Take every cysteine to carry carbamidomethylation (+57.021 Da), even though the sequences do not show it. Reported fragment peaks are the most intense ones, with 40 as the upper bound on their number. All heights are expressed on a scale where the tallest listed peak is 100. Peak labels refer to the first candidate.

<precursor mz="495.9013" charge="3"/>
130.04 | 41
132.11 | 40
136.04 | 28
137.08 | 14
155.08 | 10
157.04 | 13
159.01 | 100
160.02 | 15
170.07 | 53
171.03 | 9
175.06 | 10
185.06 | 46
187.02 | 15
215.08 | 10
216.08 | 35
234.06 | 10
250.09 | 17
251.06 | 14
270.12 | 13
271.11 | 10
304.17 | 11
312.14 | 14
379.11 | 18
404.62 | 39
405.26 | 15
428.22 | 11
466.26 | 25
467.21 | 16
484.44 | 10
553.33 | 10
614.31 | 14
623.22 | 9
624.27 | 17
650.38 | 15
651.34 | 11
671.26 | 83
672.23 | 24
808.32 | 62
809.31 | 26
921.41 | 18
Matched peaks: 185.06 y1 +R[Label:13C(6)15N(4)], 428.22 y3 +QD, 614.31 y4 +W, 671.26 y5 +G, 808.32 y6 +H, 404.62 y6++, 921.41 y7 +I, 650.38 y10++ +TNY, 270.12 b2-H2O or y6+++, 136.04 imm(Y), 159.01 imm(W), 672.23 y5 M+1, 809.31 y6 M+1
Shortlist: {"WTNYIHGWQDR[Label:13C(6)15N(4)]": "firm"}
Theoretical neutral mass: 1484.6825 Da; Cleavages seen: 7 of 10; From protein: Ceramide transfer protein (CERT1, Q9Y5P4); Position in protein: 33-43; Observed mass: 1484.682 Da; Order not fixed by the main ion series: T2-Y4, Q9-D10

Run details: The sample analysed here came from Homo sapiens. Source instrument: Orbitrap Fusion. Fragment masses are of low resolution, good to about 0.5 m/z.